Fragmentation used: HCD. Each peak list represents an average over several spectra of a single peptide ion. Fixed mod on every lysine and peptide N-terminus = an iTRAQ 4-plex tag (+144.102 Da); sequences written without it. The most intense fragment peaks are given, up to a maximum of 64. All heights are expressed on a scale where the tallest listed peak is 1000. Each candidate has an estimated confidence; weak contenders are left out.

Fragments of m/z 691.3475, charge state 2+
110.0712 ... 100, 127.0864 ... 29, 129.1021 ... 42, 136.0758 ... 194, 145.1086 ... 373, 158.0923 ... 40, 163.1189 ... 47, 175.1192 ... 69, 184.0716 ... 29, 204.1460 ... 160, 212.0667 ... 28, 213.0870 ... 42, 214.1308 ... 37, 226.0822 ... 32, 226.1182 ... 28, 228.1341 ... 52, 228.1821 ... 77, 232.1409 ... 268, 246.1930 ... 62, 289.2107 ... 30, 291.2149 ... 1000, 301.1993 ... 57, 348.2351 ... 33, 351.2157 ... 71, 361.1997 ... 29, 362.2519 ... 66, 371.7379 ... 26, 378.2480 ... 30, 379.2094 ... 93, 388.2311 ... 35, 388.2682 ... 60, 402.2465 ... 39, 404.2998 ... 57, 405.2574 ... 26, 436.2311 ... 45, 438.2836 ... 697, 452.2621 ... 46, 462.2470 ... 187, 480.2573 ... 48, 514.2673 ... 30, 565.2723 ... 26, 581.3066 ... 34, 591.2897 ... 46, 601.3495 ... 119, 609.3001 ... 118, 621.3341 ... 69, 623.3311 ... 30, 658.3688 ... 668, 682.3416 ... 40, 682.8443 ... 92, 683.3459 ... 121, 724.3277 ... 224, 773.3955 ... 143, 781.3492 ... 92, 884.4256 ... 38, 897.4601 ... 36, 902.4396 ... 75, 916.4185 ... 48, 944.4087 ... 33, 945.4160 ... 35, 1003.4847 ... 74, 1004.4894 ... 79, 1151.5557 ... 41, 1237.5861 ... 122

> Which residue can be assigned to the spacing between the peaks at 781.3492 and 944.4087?
Here the gap is 163.0595, a match for tyrosine (Y) with its residue mass of 163.0633.

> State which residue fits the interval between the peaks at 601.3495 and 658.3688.
A gap of 57.0193 fits glycine (G), residue mass 57.0215.

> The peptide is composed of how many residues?
Its length is 9 residues.

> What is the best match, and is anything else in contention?
SFTEDGYFK, probability 0.99

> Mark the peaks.
136.08: Imm-Y | 145.11: whole tag | 204.15: a1 | 232.14: b1 | 291.21: y1 | 351.22: a2 | 361.20: b2-H2O | 379.21: b2 | 438.28: y2 | 452.26: a3 | 462.25: b3-H2O | 480.26: b3 | 581.31: a4 | 591.29: b4-H2O | 601.35: y3 | 609.30: b4 | 658.37: y4 | 682.34: parent-H2O++ | 724.33: b5 | 773.40: y5 | 781.35: b6 | 884.43: y6-H2O | 902.44: y6 | 916.42: a7 | 944.41: b7 | 945.42: b7 M+1 | 1003.48: y7 | 1004.49: y7 M+1

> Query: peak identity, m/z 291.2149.
The peak at m/z 291.2149 comes from y1, that is, the last residue (K), charge 1+.

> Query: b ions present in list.
b1, b2, b3, b4, b5, b6 and b7.

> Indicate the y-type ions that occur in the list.
y1, y2, y3, y4, y5, y6 and y7.